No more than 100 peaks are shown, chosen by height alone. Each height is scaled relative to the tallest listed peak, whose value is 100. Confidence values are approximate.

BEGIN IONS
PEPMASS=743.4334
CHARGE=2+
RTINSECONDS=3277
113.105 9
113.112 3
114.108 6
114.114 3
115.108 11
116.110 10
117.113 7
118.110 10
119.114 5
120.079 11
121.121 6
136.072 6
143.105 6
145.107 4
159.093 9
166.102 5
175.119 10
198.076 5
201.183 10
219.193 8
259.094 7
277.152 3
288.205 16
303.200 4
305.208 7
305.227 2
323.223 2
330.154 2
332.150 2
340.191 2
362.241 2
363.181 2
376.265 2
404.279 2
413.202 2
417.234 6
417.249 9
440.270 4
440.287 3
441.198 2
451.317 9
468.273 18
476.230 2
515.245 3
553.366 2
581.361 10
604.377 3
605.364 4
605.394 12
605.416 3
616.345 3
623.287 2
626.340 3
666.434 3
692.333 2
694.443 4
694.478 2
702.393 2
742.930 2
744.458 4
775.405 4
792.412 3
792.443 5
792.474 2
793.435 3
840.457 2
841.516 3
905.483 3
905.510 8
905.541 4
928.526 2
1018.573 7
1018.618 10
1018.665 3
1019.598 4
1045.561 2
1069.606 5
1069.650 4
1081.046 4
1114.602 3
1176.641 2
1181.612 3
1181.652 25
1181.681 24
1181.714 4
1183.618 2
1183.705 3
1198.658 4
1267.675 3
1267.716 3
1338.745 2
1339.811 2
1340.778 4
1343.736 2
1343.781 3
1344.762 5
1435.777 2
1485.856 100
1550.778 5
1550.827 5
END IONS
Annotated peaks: 175.119 = y1; 288.205 = y2; 417.249 = y3; 792.412 = y6; 905.510 = y7; 1018.573 = y8; 468.273 = b1; 581.361 = b2; 694.443 = b3; 841.516 = b4; 1069.606 = b6; 1198.658 = b7; 515.245 = y4-NH3; 775.405 = y6-NH3; 440.287 = a1; 553.366 = a2; 1485.856 = precursor; 113.105 = reporter; 113.112 = reporter; 114.108 = reporter; 114.114 = reporter; 115.108 = reporter; 116.110 = reporter; 117.113 = reporter; 118.110 = reporter; 119.114 = reporter; 121.121 = reporter
Putative peptide: [iTRAQ8plex]-YLLFIDELR, probability 0.99
Modified residues: an iTRAQ 8-plex tag on the N-terminus
Theoretical neutral mass: 1484.8546 Da
Precursor mass error: -1.6 ppm
Intensity explained: 47%
Bonds covered: 7 of 8
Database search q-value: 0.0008
Neutral mass: 1484.852 Da
Order taken from the database: I5-D6

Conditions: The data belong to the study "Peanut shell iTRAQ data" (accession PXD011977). Species of origin: Arachis hypogaea. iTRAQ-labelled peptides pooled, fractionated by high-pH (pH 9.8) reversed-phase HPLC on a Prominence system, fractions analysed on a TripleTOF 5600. Recorded for this sample: run type: fraction series; material: shell; extract: high-pH reversed-phase peptide fraction; itraq channels: mixed treatment conditions. Proteolytic enzyme: trypsin. Source instrument: TripleTOF 5600.